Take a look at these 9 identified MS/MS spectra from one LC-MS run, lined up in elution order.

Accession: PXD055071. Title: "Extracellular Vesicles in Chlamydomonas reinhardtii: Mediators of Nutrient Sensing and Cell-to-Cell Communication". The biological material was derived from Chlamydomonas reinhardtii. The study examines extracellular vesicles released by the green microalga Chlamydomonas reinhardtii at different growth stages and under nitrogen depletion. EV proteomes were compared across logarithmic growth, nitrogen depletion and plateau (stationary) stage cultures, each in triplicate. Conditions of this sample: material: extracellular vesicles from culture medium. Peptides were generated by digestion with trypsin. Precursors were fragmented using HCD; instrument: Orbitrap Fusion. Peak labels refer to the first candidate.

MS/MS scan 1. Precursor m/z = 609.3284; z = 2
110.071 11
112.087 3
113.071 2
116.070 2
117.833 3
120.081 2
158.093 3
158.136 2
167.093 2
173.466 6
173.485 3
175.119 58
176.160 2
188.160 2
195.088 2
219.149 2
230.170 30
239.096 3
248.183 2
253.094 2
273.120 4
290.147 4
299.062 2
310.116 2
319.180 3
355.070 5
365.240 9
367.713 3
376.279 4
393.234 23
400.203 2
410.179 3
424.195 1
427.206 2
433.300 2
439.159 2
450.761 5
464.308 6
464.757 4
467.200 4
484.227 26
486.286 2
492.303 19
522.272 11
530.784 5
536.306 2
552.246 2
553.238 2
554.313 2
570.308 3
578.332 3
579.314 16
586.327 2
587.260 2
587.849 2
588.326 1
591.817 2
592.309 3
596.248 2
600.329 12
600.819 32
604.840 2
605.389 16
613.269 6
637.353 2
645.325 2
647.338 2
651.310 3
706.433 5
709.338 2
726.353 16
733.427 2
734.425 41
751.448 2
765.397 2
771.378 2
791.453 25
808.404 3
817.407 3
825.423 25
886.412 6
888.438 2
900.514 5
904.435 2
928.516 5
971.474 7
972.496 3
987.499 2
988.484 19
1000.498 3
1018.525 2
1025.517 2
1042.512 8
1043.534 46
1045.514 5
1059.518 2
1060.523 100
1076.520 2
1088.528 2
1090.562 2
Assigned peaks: y(1) (175.119), y(2) (290.147), y(3) (427.206), y(4) (484.227), y(5) (613.269), y(6) (726.353), y(7) (825.423), b(1) (393.234), b(2) (492.303), b(3) (605.389), b(4) (734.425), b(5) (791.453), b(6) (928.516), b(6)++ (464.757), b(7) (1043.534), b(7)++ (522.272), y(1)-NH3 (158.093), y(2)-NH3 (273.120), y(3)-NH3 (410.179), y(4)-NH3 (467.200), y(5)-NH3 (596.248), b(7)-H2O (1025.517), a(1) (365.240), a(2) (464.308), a(4) (706.433), a(6) (900.514), p-H2O++ (600.329), p-NH3++ (600.819), internal GH-CO (167.093), internal GH (195.088), internal HD (253.094), internal GHD (310.116), internal EGHD (439.159), Imm-H (110.071), Imm-R-NH3 (112.087), cleaved tag (230.170)
Interpretation: [TMT6plex]-YVLEGHDR (99%)
Theoretical neutral mass: 1216.6403 Da | Precursor mass error: +1.6 ppm | Intensity explained: 61% | Backbone bonds with an ion: 7 of 7 | Protein match: Coatomer subunit alpha (CHLRE_13g565850v5, A0A2K3CZA0) | Residues the ladder does not order: none

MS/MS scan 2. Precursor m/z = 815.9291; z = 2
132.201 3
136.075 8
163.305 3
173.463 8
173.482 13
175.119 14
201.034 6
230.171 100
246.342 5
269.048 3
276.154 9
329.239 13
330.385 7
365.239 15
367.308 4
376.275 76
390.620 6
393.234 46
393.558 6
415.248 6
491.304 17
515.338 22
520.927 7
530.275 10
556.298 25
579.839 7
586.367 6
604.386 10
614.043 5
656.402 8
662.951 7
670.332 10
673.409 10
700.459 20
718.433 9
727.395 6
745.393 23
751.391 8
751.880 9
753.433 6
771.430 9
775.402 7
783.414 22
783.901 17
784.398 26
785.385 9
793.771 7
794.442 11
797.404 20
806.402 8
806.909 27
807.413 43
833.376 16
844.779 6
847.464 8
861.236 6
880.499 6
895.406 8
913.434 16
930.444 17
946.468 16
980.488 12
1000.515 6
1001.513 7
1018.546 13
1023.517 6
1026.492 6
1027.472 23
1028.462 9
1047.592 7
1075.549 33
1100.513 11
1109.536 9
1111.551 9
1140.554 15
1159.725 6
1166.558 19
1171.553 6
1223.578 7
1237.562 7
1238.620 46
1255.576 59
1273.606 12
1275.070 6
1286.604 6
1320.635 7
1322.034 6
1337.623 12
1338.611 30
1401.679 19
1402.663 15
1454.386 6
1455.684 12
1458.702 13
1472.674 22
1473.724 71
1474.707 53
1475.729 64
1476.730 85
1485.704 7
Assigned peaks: y(1) (376.275), y(2) (491.304), y(3) (604.386), y(4) (718.433), y(5) (847.464), y(7) (1018.546), y(8) (1075.549), y(9) (1238.620), b(1) (393.234), b(2) (556.298), b(4) (670.332), b(5) (784.398), b(6) (913.434), b(7) (1027.472), b(8) (1140.554), b(9) (1255.576), y(3)-H2O (586.367), y(7)-H2O (1000.515), y(7)-NH3 (1001.513), b(6)-H2O (895.406), b(9)-H2O (1237.562), a(1) (365.239), p-H2O++ (806.909), p-NH3++ (807.413), Imm-Y (136.075), cleaved tag (230.171)
Interpretation: [TMT6plex]-YYGGNENIDK[TMT6plex] (99%)
Theoretical neutral mass: 1629.8404 Da | Precursor mass error: +2.0 ppm | Intensity explained: 40% | Backbone bonds with an ion: 9 of 9 | Protein match: Serine hydroxymethyltransferase (CHLRE_06g293950v5, A0A2K3DQH9) | Residues the ladder does not order: none
Apparently also in the isolation window: [TMT6plex]-NADSTDLYQMSR/2 at m/z 815.39, with y(1) (175.119), b(2) (415.248), b(3) (530.275), y(6) (797.404), b(7) (946.468), b(8) (1109.536)

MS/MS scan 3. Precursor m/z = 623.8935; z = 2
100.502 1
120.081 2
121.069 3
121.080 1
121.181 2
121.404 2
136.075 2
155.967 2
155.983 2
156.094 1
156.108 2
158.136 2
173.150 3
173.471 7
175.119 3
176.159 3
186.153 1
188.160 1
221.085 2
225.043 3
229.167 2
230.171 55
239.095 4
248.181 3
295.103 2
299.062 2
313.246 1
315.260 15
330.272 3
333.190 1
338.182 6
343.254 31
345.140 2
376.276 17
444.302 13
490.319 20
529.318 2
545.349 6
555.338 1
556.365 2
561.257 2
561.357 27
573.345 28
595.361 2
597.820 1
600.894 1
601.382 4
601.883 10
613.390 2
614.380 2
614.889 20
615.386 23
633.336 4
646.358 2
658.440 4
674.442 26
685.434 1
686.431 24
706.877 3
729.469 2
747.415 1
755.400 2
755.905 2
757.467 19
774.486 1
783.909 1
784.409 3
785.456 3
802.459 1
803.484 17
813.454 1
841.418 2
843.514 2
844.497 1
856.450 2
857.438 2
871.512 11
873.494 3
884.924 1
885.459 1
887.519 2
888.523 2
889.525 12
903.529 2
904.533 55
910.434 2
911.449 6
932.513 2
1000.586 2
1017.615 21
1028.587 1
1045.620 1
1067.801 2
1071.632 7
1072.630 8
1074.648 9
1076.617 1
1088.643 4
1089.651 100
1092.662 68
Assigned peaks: y(1) (376.276), y(2) (490.319), y(3) (561.357), y(4) (674.442), y(5) (803.484), y(6) (904.533), b(1) (343.254), b(2) (444.302), b(3) (573.345), b(4) (686.431), b(5) (757.467), b(6) (871.512), b(3)-H2O (555.338), a(1) (315.260), a(3) (545.349), a(5) (729.469), a(6) (843.514), p-H2O++ (614.889), p-NH3++ (615.386), cleaved tag (230.171)
Interpretation: [TMT6plex]-LTELANK[TMT6plex] (98%)
Theoretical neutral mass: 1245.7698 Da | Precursor mass error: +2.1 ppm | Intensity explained: 51% | Backbone bonds with an ion: 6 of 6 | Residues the ladder does not order: none

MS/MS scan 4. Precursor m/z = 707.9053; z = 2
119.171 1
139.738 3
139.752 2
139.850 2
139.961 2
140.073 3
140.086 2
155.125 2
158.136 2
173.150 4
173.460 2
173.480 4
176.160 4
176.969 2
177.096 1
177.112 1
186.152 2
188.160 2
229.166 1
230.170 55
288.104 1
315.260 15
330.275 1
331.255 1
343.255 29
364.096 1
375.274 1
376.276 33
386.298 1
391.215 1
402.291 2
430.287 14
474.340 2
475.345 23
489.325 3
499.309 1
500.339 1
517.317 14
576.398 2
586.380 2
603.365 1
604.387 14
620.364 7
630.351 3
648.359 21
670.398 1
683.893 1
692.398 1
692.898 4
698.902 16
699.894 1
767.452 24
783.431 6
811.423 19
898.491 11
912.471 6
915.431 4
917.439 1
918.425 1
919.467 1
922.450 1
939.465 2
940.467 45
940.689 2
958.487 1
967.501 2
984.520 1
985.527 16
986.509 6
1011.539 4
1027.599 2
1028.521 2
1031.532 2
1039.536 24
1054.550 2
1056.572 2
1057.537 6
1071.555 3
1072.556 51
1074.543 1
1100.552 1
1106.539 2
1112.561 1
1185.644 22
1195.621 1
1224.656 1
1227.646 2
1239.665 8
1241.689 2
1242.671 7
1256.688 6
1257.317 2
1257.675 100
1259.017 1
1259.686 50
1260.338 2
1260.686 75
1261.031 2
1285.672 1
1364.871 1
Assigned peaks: y(1) (376.276), y(2) (475.345), y(3) (604.387), y(4) (767.452), y(5) (898.491), y(6) (985.527), y(7) (1072.556), b(1) (343.255), b(2) (430.287), b(3) (517.317), b(4) (648.359), b(5) (811.423), b(6) (940.467), b(7) (1039.536), y(3)-H2O (586.380), y(7)-H2O (1054.550), b(3)-H2O (499.309), b(4)-H2O (630.351), b(6)-H2O (922.450), a(1) (315.260), a(2) (402.291), a(3) (489.325), a(4) (620.364), a(5) (783.431), a(6) (912.471), a(7) (1011.539), p-H2O++ (698.902), cleaved tag (230.170)
Interpretation: [TMT6plex]-LSSMYEVK[TMT6plex] (99%)
Theoretical neutral mass: 1413.7943 Da | Precursor mass error: +1.2 ppm | Intensity explained: 54% | Backbone bonds with an ion: 7 of 7 | Protein match: 40S ribosomal protein S24 (CHLRE_10g456200v5, A8I0I1) | Residues the ladder does not order: none

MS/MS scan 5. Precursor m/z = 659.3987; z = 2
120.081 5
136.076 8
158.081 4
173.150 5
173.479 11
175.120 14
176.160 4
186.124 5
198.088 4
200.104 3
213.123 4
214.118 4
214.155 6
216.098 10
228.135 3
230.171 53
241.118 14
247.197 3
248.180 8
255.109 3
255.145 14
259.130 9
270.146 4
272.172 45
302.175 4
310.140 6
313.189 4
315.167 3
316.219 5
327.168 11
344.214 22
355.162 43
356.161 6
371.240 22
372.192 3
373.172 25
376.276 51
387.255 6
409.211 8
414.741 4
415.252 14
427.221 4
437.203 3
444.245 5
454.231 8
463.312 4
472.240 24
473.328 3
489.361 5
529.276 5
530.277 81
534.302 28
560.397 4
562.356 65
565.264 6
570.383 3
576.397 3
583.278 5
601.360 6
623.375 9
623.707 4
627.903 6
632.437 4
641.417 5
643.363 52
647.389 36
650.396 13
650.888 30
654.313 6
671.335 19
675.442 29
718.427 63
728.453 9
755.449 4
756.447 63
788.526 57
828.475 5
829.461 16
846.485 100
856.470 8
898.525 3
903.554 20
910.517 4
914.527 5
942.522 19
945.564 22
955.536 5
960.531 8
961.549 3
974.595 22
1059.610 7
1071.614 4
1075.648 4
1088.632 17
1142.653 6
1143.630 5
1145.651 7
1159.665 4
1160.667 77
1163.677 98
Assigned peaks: y(1) (376.276), y(2) (562.356), y(3) (675.442), y(4) (788.526), y(5) (903.554), y(6) (974.595), b(1) (344.214), b(2) (415.252), b(3) (530.277), b(4) (643.363), b(5) (756.447), b(6) (942.522), a(1) (316.219), a(2) (387.255), a(5) (728.453), a(6) (914.527), p-H2O++ (650.396), p-NH3++ (650.888), cleaved tag (230.171)
Interpretation: [TMT6plex]-NADLIWK[TMT6plex] (99%)
Theoretical neutral mass: 1316.7858 Da | Precursor mass error: -2.3 ppm | Intensity explained: 38% | Backbone bonds with an ion: 6 of 6 | Protein match: Chitin-binding type-2 domain-containing protein (CHLRE_08g363100v5, A0A2K3DGN6) | Residues the ladder does not order: none

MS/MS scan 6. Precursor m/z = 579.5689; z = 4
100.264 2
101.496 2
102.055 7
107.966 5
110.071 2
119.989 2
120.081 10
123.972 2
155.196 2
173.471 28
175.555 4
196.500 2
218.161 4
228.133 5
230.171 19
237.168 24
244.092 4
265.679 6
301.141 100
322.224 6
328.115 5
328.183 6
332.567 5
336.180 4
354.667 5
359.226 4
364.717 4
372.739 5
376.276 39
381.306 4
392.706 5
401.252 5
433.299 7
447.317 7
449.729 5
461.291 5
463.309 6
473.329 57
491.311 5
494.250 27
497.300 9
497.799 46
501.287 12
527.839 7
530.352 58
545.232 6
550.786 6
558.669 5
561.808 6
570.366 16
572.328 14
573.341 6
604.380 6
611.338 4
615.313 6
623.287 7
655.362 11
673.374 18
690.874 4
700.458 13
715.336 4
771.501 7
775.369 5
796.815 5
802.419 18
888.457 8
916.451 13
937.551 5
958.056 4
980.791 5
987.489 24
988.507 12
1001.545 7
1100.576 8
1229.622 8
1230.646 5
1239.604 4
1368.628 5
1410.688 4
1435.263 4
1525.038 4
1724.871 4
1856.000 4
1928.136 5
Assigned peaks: y(1) (376.276), y(2) (473.329), y(2)++ (237.168), y(3) (530.352), y(3)++ (265.679), y(4)++ (322.224), y(5) (700.458), y(6) (771.501), b(3) (501.287), b(4) (572.328), b(5) (673.374), b(6) (802.419), b(7) (916.451), b(8) (987.489), b(9) (1100.576), b(10) (1229.622), b(5)-H2O (655.362), internal VAG (228.133), internal GDA (244.092), Imm-E (102.055), cleaved tag (230.171)
Interpretation: [TMT6plex]-VGDATENALESEVAGLGPK[TMT6plex] (99%)
Theoretical neutral mass: 2314.2422 Da | Precursor mass error: +1.9 ppm | Intensity explained: 42% | Backbone bonds with an ion: 14 of 18 | Protein match: SAM domain-containing protein (CHLRE_10g419950v5, A0A2K3D937) | Residues the ladder does not order: V1-D3, S11-V13

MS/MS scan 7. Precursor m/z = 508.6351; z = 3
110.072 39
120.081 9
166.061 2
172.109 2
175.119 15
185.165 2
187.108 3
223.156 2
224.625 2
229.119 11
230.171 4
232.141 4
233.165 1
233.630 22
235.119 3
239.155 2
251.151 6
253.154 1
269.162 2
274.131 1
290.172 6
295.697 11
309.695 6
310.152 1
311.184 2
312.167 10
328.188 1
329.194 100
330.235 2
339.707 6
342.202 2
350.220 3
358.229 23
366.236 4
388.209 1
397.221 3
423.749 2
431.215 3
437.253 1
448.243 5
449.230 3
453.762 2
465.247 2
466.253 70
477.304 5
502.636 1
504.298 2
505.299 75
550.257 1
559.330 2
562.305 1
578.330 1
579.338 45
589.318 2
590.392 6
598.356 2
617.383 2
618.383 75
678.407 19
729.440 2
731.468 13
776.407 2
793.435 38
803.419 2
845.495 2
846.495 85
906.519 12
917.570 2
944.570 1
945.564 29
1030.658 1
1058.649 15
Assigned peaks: y(1) (175.119), y(2) (232.141), y(3) (329.194), y(4) (466.253), y(4)++ (233.630), y(5) (579.338), y(5)++ (290.172), y(6) (678.407), y(6)++ (339.707), y(7) (793.435), y(7)++ (397.221), y(8) (906.519), y(8)++ (453.762), b(1) (358.229), b(2) (505.299), b(3) (618.383), b(4) (731.468), b(5) (846.495), b(6) (945.564), b(7) (1058.649), b(8)++ (598.356), y(3)-H2O (311.184), y(3)-NH3 (312.167), y(4)-H2O (448.243), y(4)-NH3 (449.230), y(7)-NH3 (776.407), a(1) (330.235), a(2) (477.304), a(3) (590.392), a(6) (917.570), a(7) (1030.658), p-H2O+++ (502.636), internal LH-CO (223.156), internal ID (229.119), internal HP (235.119), internal LH (251.151), internal IDV (328.188), internal IID (342.202), internal VLH (350.220), internal DVLH (465.247), Imm-H (110.072), Imm-F (120.081), cleaved tag (230.171)
Interpretation: [TMT6plex]-QFIIDVLHPGR (99%)
Theoretical neutral mass: 1522.8823 Da | Precursor mass error: +0.8 ppm | Intensity explained: 92% | Backbone bonds with an ion: 10 of 10 | Protein match: 40S ribosomal protein S24 (CHLRE_10g456200v5, A8I0I1) | Residues the ladder does not order: none

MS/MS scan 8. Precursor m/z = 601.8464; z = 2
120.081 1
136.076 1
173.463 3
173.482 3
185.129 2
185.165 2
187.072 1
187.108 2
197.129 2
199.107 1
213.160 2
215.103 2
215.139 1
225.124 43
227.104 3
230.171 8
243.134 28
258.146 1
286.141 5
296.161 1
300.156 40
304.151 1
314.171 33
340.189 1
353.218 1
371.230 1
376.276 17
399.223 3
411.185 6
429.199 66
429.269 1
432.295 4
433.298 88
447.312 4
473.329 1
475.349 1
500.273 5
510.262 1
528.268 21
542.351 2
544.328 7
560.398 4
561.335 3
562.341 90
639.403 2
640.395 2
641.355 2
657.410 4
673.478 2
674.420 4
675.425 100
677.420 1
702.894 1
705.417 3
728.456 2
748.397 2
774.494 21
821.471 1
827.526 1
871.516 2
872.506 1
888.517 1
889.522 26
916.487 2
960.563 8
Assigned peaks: y(1) (376.276), y(2) (433.298), y(3) (562.341), y(4) (675.425), y(5) (774.494), y(6) (889.522), y(7) (960.563), b(2) (243.134), b(3) (314.171), b(4) (429.199), b(5) (528.268), b(6) (641.355), y(3)-H2O (544.328), y(4)-H2O (657.410), y(6)-H2O (871.516), b(2)-H2O (225.124), b(3)-H2O (296.161), b(4)-H2O (411.185), b(5)-H2O (510.262), a(2) (215.139), a(5) (500.273), internal IA (185.129), internal VL-CO (185.165), internal AD (187.072), internal DV-CO (187.108), internal VL (213.160), internal DV (215.103), internal ADV (286.141), internal IAD (300.156), internal IADV (399.223), cleaved tag (230.171)
Interpretation: [Acetyl]-SIADVLEGK[TMT6plex] (99%)
Theoretical neutral mass: 1201.6757 Da | Precursor mass error: +2.1 ppm | Intensity explained: 90% | Backbone bonds with an ion: 7 of 8 | Protein match: isoleucine--tRNA ligase (CHLRE_16g651750v5, A8J9F3) | Residues the ladder does not order: S1-I2

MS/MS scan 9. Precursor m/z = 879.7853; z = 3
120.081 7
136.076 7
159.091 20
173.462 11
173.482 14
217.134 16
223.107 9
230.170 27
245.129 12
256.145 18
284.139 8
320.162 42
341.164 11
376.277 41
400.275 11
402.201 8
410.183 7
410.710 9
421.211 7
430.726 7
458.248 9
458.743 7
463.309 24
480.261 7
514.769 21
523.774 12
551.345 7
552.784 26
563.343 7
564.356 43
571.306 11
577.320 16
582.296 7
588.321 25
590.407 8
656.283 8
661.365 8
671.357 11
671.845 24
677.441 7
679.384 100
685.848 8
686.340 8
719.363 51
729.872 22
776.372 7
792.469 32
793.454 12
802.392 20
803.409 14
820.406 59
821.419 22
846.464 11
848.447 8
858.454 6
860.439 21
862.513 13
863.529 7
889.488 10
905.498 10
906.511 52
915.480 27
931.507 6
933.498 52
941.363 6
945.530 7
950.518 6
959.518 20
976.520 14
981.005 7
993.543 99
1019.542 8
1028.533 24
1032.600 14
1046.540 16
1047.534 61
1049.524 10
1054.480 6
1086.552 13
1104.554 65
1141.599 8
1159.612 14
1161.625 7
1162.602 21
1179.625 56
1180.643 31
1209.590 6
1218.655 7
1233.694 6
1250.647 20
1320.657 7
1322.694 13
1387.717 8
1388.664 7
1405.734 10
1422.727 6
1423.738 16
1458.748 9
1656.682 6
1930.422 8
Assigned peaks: y(1) (376.277), y(2) (463.309), y(3) (564.356), y(4) (679.384), y(5) (792.469), y(6) (906.511), y(7) (993.543), y(8) (1179.625), b(4) (588.321), b(5) (719.363), b(6) (820.406), b(7) (933.498), b(8) (1047.534), b(9) (1104.554), y(6)-NH3 (889.488), y(7)-NH3 (976.520), y(8)-NH3 (1162.602), b(6)-H2O (802.392), b(7)-H2O (915.480), b(9)-H2O (1086.552), a(7) (905.498), a(8) (1019.542), internal PW-CO (256.145), internal PW (284.139), internal GPW (341.164), Imm-W (159.091), cleaved tag (230.170)
Interpretation: [TMT6plex]-GETAMTINGPWAWSNIDTSK[TMT6plex] (99%)
Theoretical neutral mass: 2636.3310 Da | Precursor mass error: +1.2 ppm | Intensity explained: 54% | Backbone bonds with an ion: 14 of 19 | Protein match: Maltose/maltodextrin-binding periplasmic protein (malE, P0AEX9) | Residues the ladder does not order: G1-A4, P10-A12